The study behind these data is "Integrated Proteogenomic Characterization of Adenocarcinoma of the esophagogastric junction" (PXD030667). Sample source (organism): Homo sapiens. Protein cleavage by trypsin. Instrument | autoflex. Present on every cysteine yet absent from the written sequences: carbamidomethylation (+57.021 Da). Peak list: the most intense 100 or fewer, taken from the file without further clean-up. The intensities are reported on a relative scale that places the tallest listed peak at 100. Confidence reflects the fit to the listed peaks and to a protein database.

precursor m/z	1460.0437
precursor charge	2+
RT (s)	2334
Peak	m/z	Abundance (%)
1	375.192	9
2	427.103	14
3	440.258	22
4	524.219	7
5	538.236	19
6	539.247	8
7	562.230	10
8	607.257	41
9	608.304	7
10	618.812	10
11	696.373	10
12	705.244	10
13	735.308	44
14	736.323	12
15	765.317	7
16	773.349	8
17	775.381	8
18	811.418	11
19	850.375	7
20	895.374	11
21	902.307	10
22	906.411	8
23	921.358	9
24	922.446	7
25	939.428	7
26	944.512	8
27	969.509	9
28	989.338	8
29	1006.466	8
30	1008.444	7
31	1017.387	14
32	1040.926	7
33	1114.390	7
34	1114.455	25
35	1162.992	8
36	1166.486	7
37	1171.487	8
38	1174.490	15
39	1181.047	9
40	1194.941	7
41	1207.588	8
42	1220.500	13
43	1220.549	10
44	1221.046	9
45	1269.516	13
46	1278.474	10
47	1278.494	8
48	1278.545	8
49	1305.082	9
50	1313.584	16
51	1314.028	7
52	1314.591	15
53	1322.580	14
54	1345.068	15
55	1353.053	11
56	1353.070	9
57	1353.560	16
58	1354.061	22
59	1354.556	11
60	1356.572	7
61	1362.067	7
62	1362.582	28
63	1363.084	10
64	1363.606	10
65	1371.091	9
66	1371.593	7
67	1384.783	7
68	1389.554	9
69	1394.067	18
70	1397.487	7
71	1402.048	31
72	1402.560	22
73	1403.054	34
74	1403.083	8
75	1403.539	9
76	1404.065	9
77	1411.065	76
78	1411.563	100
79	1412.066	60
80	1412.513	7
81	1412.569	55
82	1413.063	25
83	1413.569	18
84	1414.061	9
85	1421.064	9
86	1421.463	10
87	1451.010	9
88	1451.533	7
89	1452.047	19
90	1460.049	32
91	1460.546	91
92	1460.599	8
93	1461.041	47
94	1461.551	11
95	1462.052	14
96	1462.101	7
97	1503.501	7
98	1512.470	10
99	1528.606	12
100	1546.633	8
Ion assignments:
y10: 1114.455
y11: 1171.487
b4: 538.236
b5: 705.244
b4-H3PO4: 440.258
b5-H3PO4: 607.257
b6-H3PO4: 735.308
b7-H3PO4: 902.307
b8-H3PO4: 989.338
b24-H3PO4²⁺: 1278.545
precursor-H3PO4²⁺: 1411.065
precursor-NH3²⁺: 1451.533
precursor²⁺: 1460.049
precursor-H3PO4²⁺ M+1: 1411.563
precursor-H3PO4²⁺ M+2: 1412.066
precursor-H3PO4²⁺ M+3: 1412.569
precursor-NH3²⁺ M+1: 1452.047
precursor²⁺ M+1: 1460.546
precursor²⁺ M+2: 1461.041
precursor²⁺ M+3: 1461.551
Ranked matches:
* S(ph)RTLS(ph)QS(ph)SESGTLSSGPPGHTMEVSC - 30%
* S(ph)RTLS(ph)QSS(ph)ESGTLSSGPPGHTMEVSC - 15%
* S(ph)RTLS(ph)QSSESGTLSS(ph)GPPGHTMEVSC - 10%
* S(ph)RTLS(ph)QSSESGTLS(ph)SGPPGHTMEVSC - 10%
* anything else - 35%